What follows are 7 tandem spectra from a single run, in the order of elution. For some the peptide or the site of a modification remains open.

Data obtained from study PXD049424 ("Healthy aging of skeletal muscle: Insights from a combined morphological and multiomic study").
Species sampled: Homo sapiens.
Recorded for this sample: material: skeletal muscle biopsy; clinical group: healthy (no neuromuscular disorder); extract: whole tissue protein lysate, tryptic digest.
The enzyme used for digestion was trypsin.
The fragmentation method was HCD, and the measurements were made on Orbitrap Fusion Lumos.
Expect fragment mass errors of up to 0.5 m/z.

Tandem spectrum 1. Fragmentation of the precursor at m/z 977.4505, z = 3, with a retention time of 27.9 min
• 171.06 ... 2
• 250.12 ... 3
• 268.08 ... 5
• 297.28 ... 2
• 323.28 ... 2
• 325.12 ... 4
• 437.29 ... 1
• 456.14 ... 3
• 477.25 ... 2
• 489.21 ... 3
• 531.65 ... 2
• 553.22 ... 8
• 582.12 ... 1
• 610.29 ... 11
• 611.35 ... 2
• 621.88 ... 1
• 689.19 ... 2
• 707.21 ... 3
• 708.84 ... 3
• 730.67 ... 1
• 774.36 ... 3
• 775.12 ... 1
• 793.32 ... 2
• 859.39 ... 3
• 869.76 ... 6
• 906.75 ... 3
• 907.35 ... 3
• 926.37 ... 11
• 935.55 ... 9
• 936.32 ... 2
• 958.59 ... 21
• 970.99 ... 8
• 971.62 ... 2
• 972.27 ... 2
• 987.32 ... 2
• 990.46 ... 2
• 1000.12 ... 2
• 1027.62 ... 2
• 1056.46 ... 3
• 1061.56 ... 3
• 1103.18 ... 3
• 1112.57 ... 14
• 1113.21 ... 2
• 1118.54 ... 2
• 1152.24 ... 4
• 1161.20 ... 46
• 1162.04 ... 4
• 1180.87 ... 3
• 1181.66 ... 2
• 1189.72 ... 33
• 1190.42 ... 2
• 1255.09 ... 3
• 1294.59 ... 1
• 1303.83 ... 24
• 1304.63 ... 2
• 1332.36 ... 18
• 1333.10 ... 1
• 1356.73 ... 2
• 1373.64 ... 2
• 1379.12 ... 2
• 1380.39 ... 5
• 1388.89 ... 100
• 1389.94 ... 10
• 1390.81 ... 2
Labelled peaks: y5 (489.21) | y15(2+) (708.84) | y19(2+) (906.75) | y20(2+) (935.55) | y21(2+) (970.99) | y23(2+) (1056.46) | y25(2+) (1161.20) | y25(3+) (774.36) | y26(2+) (1189.72) | y27(2+) (1255.09) | y28(2+) (1303.83) | y29(2+) (1332.36) | y30(2+) (1388.89) | y31(3+) (958.59) | b3 (268.08) | b4 (325.12) | b6 (553.22) | b7 (610.29) | b8 (707.21) | b11 (990.46) | b12 (1061.56) | b13 (1118.54) | b3-H2O (250.12) | y30(3+) or y20-H2O(2+) (926.37) | y24(2+) or b25-H2O(2+) (1112.57) | b7 13C (611.35)
Candidate: GPP(ox)GPMGPP(ox)GLAGPP(ox)GESGREGAP(ox)GAEGSP(ox)GR
Confidence in the match: weak, 60%
Could also be: GP(ox)PGPMGPP(ox)GLAGPP(ox)GESGREGAP(ox)GAEGSP(ox)GR (very weak, 10%); anything else (very weak, 30%)
The peaks do not settle the modification site.

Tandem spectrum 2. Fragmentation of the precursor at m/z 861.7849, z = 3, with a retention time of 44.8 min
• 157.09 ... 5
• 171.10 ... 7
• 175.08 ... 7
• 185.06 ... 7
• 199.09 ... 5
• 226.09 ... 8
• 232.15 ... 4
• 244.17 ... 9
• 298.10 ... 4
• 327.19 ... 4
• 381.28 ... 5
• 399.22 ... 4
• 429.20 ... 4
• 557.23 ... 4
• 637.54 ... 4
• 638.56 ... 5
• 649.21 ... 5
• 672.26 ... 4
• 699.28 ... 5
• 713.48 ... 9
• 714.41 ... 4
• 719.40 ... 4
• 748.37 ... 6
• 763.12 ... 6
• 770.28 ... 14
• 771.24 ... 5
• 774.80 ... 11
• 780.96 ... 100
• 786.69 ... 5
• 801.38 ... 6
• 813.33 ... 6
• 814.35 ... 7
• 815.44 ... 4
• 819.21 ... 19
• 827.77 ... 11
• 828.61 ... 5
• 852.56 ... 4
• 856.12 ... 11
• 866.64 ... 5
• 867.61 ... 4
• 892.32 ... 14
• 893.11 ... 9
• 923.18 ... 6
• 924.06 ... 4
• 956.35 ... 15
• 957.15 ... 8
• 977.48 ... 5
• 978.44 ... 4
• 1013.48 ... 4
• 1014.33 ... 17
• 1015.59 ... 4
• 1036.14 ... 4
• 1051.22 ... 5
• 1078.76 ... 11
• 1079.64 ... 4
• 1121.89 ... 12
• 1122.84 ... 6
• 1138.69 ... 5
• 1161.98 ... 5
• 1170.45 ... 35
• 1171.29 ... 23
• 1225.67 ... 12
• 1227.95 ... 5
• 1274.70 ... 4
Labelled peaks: y1 (175.08) | y7 (713.48) | y14(2+) (770.28) | y15(2+) (827.77) | y16(2+) (892.32) | y17(2+) (956.35) | y18(2+) (1014.33) | y20(2+) (1121.89) | y21(2+) (1170.45) | y21(3+) (780.96) | b2 (244.17) | b5 (557.23) | b6 (672.26) | b14(2+) (801.38) | y8-NH3 (852.56) | b2-H2O (226.09) | y15-H2O(2+) or y22(3+) (819.21) | y19(2+) or y10-NH3 (1078.76) | p-H2O(3+) (856.12) | y7 13C (714.41)
Candidate: KDPSEDKEDIESN(deam)LLRPTGVALR
Confidence in the match: weak, 55%
Could also be: KDPSEDKEDIESNLLRPTGVALR via the M+1 peak (very weak, 25%); anything else (very weak, 20%)

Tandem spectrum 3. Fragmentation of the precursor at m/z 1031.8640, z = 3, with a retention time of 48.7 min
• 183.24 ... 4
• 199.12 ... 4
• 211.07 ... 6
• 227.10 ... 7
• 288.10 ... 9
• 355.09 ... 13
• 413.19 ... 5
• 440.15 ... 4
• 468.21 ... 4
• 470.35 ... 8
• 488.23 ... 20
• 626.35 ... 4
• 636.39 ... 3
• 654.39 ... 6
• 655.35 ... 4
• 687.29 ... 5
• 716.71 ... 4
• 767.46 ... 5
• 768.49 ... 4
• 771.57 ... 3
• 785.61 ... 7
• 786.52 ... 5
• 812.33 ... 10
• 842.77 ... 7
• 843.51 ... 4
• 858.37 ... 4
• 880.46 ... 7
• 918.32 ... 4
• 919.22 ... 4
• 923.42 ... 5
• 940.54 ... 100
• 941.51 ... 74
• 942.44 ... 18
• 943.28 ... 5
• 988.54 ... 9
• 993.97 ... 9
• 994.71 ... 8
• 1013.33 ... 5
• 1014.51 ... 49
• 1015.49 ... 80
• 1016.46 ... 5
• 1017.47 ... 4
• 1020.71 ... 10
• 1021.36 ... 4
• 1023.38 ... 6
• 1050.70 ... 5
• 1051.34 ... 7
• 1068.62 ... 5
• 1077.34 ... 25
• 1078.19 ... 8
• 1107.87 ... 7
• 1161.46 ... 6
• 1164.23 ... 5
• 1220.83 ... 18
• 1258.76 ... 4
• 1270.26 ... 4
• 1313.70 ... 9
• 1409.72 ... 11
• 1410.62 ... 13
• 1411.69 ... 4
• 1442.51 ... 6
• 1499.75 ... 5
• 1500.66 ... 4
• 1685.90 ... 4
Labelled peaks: y5 (687.29) | y6 (843.51) | y7 (940.54) | y12 (1409.72) | y18(2+) (1051.34) | y19(2+) (1107.87) | y20(2+) (1164.23) | y21(2+) (1220.83) | y22(2+) (1270.26) | y23(2+) (1313.70) | y25(2+) (1442.51) | b2 (211.07) | b4 (468.21) | b6 (654.39) | b7 (767.46) | b8 (880.46) | b14(2+) (785.61) | b20(2+) (1077.34) | y7-NH3 (923.42) | b6-H2O (636.39) | b20-H2O(2+) (1068.62) | a2 (183.24) | y26-H2O(3+) or y26-NH3(3+) (988.54) | y7 13C (941.51)
Candidate: IPEQSVLLLHAC(cam)AHN(deam)PTGVDPRPEQWK
Confidence in the match: weak, 55%
Could also be: anything else (weak, 45%)

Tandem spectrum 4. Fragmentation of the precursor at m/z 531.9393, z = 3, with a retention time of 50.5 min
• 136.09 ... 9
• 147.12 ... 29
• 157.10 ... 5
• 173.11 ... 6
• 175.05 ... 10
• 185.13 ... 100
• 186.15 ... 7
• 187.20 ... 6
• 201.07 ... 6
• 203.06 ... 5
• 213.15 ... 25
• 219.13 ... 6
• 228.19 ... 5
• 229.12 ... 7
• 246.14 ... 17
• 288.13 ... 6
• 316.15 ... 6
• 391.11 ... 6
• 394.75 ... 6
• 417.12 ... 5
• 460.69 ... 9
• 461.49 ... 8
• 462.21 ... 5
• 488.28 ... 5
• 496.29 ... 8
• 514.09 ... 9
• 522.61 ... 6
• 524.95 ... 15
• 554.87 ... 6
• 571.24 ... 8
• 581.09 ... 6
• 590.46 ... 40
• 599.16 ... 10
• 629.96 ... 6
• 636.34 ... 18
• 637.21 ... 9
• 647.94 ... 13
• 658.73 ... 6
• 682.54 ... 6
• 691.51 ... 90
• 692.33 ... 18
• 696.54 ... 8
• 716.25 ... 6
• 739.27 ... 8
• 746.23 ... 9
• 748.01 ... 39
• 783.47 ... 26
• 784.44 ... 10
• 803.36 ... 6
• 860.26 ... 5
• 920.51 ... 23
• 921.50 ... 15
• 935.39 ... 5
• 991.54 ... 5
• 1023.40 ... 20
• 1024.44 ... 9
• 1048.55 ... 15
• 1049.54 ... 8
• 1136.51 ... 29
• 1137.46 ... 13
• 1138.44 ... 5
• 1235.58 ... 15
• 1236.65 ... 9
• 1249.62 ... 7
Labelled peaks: y1 (147.12) | y2 (246.14) | y6 (636.34) | y7 (783.47) | y8 (920.51) | y8(2+) (460.69) | y9 (991.54) | y9(2+) (496.29) | y10 (1048.55) | y10(2+) (524.95) | y11(2+) (590.46) | y12(2+) (647.94) | y13(2+) (691.51) | y14(2+) (748.01) | b2 (213.15) | b12 (1235.58) | y2-H2O (228.19) | y2-NH3 (229.12) | a2 (185.13) | immonium Y (136.09) | y6 13C (637.21) | y7 13C (784.44) | y8 13C (921.50) | y10 13C (1049.54) | b12 13C (1236.65)
Candidate: VLSN(deam)MGAHFGGYLVK
Confidence in the match: very strong, 98%
Could also be: none
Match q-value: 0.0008 | Residues whose order the peaks leave open: G10-Y12

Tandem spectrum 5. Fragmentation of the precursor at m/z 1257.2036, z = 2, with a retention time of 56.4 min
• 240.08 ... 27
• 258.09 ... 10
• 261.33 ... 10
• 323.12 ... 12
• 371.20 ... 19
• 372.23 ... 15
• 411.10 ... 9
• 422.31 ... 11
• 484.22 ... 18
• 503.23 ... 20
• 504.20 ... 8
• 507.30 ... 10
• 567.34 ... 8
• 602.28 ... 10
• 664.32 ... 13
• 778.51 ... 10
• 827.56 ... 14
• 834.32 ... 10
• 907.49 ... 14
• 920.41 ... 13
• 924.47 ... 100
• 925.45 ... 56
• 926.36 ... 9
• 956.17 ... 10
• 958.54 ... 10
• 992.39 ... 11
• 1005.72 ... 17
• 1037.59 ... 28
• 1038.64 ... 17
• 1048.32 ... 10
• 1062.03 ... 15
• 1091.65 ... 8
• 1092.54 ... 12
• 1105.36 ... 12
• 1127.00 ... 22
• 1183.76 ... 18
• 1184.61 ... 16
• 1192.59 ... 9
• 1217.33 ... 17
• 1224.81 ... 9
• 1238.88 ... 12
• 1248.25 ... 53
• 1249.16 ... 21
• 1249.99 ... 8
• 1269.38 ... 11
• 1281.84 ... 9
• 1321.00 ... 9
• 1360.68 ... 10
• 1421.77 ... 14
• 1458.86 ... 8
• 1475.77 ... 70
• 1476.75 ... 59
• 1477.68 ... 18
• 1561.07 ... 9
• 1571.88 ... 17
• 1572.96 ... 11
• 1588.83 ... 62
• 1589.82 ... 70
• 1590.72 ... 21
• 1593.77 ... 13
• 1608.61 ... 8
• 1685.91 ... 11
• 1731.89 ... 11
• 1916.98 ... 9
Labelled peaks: y4 (503.23) | y5 (602.28) | y8 (827.56) | y9 (924.47) | y10 (1037.59) | y13 (1421.77) | y15 (1593.77) | b3 (258.09) | b4 (371.20) | b5 (484.22) | b11 (1091.65) | b13 (1360.68) | b14 (1475.77) | b15 (1588.83) | b16 (1685.91) | b19(2+) (956.17) | b21(2+) (1062.03) | b23(2+) (1183.76) | y9-NH3 (907.49) | b3-H2O (240.08) | b10-H2O (958.54) | b15-NH3 (1571.88) | y4 13C (504.20) | y9 13C (925.45) | y10 13C (1038.64) | b14 13C (1476.75) | b15-NH3 13C (1572.96) | b15 13C (1589.82)
Candidate: GTVIIIANHGDRIDIPPGAVLENK via the M+1 peak
Confidence in the match: very strong, 99%
Could also be: none
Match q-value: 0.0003 | Residues whose order the peaks leave open: G1-V3, I6-H9, G10-D11, R12-I13, P17-A19, E22-N23

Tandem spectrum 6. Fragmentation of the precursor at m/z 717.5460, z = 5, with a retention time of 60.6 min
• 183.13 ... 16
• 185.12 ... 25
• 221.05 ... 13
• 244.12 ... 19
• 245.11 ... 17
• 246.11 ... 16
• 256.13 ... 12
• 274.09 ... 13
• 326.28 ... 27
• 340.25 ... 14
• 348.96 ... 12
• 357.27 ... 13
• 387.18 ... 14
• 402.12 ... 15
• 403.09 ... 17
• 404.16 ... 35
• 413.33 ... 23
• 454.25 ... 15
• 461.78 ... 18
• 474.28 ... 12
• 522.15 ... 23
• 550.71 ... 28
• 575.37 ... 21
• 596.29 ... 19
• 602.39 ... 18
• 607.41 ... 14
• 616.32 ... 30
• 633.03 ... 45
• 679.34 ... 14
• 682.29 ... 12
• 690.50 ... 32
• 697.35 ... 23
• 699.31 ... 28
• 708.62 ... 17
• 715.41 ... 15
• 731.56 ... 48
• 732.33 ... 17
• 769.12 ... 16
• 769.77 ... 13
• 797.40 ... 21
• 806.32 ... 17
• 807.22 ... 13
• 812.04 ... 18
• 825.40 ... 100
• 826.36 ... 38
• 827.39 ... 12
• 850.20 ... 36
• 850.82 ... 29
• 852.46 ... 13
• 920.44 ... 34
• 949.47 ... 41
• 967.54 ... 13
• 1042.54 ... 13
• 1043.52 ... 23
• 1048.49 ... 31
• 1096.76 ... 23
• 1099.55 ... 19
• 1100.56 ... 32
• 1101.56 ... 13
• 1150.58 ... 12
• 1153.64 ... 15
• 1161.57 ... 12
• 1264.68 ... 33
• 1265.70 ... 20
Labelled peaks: y5 (474.28) | y6 (602.39) | y7 (715.41) | y8 (852.46) | y9 (967.54) | y12 (1264.68) | y12(2+) (633.03) | y21(2+) (1153.64) | y25(3+) (920.44) | b4 (596.29) | b5 (697.35) | b6 (825.40) | b6(2+) (413.33) | b7(2+) (461.78) | b9 (1150.58) | b5-H2O (679.34) | a6 (797.40) | b6 13C (826.36) | y12 13C (1265.70)
Candidate: YRFETQPLDQISEESHN(deam)IMPSIDHIQGGNVK
Confidence in the match: weak, 50%
Could also be: YRFETQPLDQ(deam)ISEESHNIMPSIDHIQGGNVK (very weak, 20%); YRFETQPLDQISEESHNIMPSIDHIQGGNVK via the M+1 peak (very weak, 15%)

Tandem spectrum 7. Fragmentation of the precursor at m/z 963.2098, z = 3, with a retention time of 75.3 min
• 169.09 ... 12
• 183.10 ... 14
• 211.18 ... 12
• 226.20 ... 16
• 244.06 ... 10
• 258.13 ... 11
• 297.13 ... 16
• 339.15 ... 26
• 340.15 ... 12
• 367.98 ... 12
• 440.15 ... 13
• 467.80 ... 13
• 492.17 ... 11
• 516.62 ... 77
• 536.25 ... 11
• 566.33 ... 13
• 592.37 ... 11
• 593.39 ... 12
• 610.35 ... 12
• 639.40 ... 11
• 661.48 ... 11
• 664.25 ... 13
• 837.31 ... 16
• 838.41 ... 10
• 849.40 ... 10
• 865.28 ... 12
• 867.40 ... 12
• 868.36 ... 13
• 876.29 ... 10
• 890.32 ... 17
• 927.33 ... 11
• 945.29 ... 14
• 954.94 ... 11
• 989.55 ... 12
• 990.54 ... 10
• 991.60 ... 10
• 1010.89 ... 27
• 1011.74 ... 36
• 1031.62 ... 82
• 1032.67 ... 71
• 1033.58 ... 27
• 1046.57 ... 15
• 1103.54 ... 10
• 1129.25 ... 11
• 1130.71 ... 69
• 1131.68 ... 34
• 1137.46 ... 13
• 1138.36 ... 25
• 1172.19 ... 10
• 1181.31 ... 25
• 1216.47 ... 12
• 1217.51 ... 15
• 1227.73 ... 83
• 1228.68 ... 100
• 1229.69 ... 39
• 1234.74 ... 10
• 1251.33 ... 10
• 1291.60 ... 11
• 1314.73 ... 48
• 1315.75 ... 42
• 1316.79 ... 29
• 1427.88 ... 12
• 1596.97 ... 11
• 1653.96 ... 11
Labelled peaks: no assignments
Candidate: no reliable match